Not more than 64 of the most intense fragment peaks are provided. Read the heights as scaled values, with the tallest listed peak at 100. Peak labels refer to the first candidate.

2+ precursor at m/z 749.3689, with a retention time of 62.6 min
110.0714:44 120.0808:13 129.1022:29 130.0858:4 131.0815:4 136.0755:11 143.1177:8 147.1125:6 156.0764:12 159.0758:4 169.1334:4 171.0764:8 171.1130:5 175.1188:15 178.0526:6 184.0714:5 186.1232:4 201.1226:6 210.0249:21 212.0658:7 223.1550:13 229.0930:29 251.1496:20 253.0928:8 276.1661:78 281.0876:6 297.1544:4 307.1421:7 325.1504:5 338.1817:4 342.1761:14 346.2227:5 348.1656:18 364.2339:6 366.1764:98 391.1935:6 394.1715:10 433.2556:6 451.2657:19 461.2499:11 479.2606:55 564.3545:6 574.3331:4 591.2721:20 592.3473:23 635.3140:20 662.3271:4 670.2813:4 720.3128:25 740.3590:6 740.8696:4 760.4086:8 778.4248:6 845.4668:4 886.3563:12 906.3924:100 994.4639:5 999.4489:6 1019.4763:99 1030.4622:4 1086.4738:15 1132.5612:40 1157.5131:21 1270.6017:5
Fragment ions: 175.1188 -> y1, 276.1661 -> y2, 391.1935 -> y3, 591.2721 -> y5, 720.3128 -> y6, 906.3924 -> y7, 1019.4763 -> y8, 1132.5612 -> y9, 635.3140 -> y10++, 366.1764 -> b3, 479.2606 -> b4, 592.3473 -> b5, 778.4248 -> b6, 348.1656 -> b3-H2O, 461.2499 -> b4-H2O, 574.3331 -> b5-H2O, 760.4086 -> b6-H2O, 201.1226 -> a2, 338.1817 -> a3, 451.2657 -> a4, 740.3590 -> prec-H2O++, 223.1550 -> int. HL-CO, 251.1496 -> int. HL, 253.0928 -> int. DH, 364.2339 -> int. HLI, 110.0714 -> imm(H)
Call: LDHLIWEAEDTR (near certain)
Molecular formula: C66H100N18O22; Error: -1.8 ppm; Explained intensity: 70%; Protein: Laminin subunit beta-2 (LAMB2, P55268); Position in protein: 564-575; Protein's organism: Homo sapiens; Measured neutral mass: 1496.723 Da; Stretches of unproven order: L1-D2, A8-E9
Probably co-isolated: NNIASITDDTFC[Carbamidomethyl]K, charge 2, m/z 749.85; its peaks: 147.1125 -> y1, 229.0930 -> b2, 307.1421 -> y2, 342.1761 -> b3, 670.2813 -> y5, 886.3563 -> y7, 999.4489 -> y8, 1086.4738 -> y9, 1157.5131 -> y10, 1270.6017 -> y11

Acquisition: Sample source (organism): Homo sapiens. Sample details: material: lung tissue; clinical group: adjacent non-malignant lung tissue; method: nanoLC-MS/MS, Q Exactive Plus, data-dependent, label-free. Fragmented using HCD.